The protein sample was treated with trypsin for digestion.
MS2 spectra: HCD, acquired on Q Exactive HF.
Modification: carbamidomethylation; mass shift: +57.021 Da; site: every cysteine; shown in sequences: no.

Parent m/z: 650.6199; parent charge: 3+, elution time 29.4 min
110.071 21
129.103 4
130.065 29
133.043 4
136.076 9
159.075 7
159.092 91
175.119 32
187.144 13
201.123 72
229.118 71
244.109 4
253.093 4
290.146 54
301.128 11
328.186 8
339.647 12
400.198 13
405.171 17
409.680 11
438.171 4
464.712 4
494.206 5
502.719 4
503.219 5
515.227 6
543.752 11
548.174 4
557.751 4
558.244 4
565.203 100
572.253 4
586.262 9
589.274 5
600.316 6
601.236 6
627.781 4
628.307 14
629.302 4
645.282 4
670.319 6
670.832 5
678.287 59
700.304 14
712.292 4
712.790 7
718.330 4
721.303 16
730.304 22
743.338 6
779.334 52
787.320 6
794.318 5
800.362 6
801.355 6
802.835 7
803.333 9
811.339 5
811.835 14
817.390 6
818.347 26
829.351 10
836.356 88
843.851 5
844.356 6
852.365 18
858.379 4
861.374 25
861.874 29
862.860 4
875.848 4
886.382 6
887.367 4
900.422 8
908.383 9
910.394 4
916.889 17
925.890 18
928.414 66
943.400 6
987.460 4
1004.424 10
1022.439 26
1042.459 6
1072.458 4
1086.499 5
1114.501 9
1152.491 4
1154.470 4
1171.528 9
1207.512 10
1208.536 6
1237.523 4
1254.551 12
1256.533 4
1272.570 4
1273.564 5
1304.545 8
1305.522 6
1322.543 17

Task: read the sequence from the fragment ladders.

Precursor m/z 650.6199 at 3+ works out to 1948.838 Da neutral mass.

y fragments, read from the C-terminus, starting with one water and one proton (19.018):
y1 175.119: +156.101 = R
y2 290.146: +115.027 = D
y3 405.171: +115.025 = D
y4 565.203: +160.032 = C(+57.02)
y5 678.287: +113.084 = L/I
y6 779.334: +101.047 = T
y7 836.356: +57.022 = G
y8 1022.439: +186.083 = W
y10 1207.512: +185.073 = perhaps A + N, or G + Q (order unknown)
y11 1322.543: +115.031 = D
Gap from the last y ion to MH+: 627.30 = an unresolved gap

b series, read from the N-terminus, beginning at a proton (1.007):
b2 229.118: +228.111 = perhaps D + L/I, or E + V, or M + P (order unknown)
b3 328.186: +99.068 = V
b5 628.307: +300.121 = perhaps H + Y, or N + W (order unknown)
b6 743.338: +115.031 = D
b7 800.362: +57.024 = G
b8 928.414: +128.052 = Q
b9 1114.501: +186.087 = W
b10 1171.528: +57.027 = G
b11 1272.570: +101.042 = T

So far the sequence reads [228.111]V[300.121]DGQWGTLCDDR, with masses in place of the unread parts. Leu and Ile weigh the same, so both are written L.

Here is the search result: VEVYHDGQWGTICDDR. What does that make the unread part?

228.111: VE, 228.111 by calculation
300.121: YH, 300.122 by calculation
Calculated mass 1948.837 Da; observed 1948.838 Da.

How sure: 99%
Ion assignments: {"y1": 175.119, "y2": 290.146, "y3": 405.171, "y4": 565.203, "y5": 678.287, "y5^2": 339.647, "y6": 779.334, "y7": 836.356, "y8": 1022.439, "y10": 1207.512, "y11": 1322.543, "y12^2": 730.304, "y13^2": 811.835, "y14^2": 861.374, "y15^2": 925.890, "b2": 229.118, "b3": 328.186, "b5": 628.307, "b6": 743.338, "b7": 800.362, "b8": 928.414, "b8^2": 464.712, "b9": 1114.501, "b9^2": 557.751, "b10": 1171.528, "b10^2": 586.262, "b11": 1272.570, "y4-NH3": 548.174, "y7-H2O": 818.347, "y7-H2O^2": 409.680, "y8-H2O": 1004.424, "y8-H2O^2": 502.719, "y11-H2O": 1304.545, "y11-NH3": 1305.522, "y12-H2O^2": 721.303, "y13-H2O^2": 802.835, "y14-H2O^2": 852.365, "y15-H2O^2": 916.889, "b11-H2O": 1254.551, "b11-H2O^2": 627.781, "a2": 201.123, "a5": 600.316, "a8": 900.422, "a9": 1086.499, "GT internal": 159.075, "WG internal": 244.109, "HD internal": 253.093, "YH internal": 301.128, "VYH internal": 400.198, "HDGQ internal": 438.171, "VYHD internal": 515.227, "imm(H)": 110.071, "imm(C(cam))": 133.043, "imm(Y)": 136.076, "imm(W)": 159.092, "y13-H2O^2 13C": 803.333, "y14^2 13C": 861.874, "b11 13C": 1273.564}